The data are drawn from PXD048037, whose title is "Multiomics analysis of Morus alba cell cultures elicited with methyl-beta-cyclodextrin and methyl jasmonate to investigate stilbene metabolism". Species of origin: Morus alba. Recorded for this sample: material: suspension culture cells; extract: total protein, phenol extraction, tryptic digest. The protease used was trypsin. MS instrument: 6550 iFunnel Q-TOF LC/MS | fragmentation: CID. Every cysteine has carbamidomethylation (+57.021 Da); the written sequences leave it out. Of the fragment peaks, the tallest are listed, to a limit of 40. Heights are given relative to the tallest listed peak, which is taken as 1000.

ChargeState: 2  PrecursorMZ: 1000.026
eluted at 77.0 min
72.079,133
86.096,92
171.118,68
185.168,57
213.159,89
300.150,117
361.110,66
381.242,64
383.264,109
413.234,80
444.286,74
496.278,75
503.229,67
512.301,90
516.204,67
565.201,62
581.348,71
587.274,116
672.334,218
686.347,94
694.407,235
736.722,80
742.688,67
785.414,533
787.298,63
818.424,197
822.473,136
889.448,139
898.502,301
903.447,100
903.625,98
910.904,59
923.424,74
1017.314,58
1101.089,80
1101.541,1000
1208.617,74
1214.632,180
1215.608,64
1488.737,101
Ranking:
* VIVAECILPDAPDSSLATK: 90%
Elemental formula: C87H147N21O30S
Calculated mass: 1998.0343 Da
Intensity explained: 59%
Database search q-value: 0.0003
From protein: Caffeic acid 3-O-methyltransferase (L484_003471, W9R5L1)
Position in protein: 76-94
Neutral mass: 1998.037 Da
Peak assignments:
72.079,133 immonium V
86.096,92 immonium L/I
171.118,68 unassigned
185.168,57 a2
213.159,89 b2
300.150,117 unassigned
361.110,66 unassigned
381.242,64 unassigned
383.264,109 b4
413.234,80 internal IVAE
444.286,74 unassigned
496.278,75 unassigned
503.229,67 unassigned
512.301,90 b5
516.204,67 unassigned
565.201,62 unassigned
581.348,71 unassigned
587.274,116 unassigned
672.334,218 b6
686.347,94 unassigned
694.407,235 unassigned
736.722,80 unassigned
742.688,67 unassigned
785.414,533 b7
787.298,63 unassigned
818.424,197 y8
822.473,136 unassigned
889.448,139 y9
898.502,301 b8
903.447,100 unassigned
903.625,98 unassigned
910.904,59 unassigned
923.424,74 unassigned
1017.314,58 unassigned
1101.089,80 unassigned
1101.541,1000 y11
1208.617,74 unassigned
1214.632,180 y12
1215.608,64 unassigned
1488.737,101 unassigned